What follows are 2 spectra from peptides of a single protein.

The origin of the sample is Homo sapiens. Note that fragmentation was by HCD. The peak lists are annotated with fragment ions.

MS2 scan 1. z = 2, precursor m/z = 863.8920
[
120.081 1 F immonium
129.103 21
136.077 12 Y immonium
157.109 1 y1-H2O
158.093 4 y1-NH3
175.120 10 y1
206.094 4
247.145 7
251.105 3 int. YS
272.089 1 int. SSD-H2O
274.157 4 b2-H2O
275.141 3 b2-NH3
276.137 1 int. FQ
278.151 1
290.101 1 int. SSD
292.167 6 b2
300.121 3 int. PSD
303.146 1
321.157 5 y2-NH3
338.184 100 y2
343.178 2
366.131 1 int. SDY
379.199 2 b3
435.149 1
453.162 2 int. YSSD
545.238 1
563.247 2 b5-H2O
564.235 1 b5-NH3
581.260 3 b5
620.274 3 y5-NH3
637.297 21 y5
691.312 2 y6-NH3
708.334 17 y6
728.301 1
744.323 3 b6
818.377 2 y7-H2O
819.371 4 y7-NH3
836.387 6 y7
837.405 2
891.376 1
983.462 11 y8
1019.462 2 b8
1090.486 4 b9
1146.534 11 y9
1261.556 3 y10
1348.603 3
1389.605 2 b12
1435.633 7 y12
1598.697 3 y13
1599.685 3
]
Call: KYSSDYFQAPSDYR - almost certain, 99%

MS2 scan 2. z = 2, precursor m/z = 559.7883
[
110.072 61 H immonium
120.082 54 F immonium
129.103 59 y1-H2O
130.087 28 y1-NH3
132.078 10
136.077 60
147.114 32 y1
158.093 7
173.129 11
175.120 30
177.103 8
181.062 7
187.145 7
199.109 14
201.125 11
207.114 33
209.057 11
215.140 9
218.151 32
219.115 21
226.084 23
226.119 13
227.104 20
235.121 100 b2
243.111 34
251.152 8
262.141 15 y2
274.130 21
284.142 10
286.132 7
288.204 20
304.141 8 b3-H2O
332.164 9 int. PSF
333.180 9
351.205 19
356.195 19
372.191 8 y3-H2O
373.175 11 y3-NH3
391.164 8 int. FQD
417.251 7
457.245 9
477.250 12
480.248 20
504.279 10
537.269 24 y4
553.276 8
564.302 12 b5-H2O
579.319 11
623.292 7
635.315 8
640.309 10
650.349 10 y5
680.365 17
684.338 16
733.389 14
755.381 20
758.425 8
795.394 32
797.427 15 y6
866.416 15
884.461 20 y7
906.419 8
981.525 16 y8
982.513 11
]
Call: HPSFLFQDK - almost certain, 99%

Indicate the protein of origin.
Galectin-3-binding protein (LGALS3BP, Q08380).

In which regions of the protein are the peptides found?
KYSSDYFQAPSDYR (441-454), HPSFLFQDK (466-474).

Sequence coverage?
Of 585 residues, they cover 23 (4%).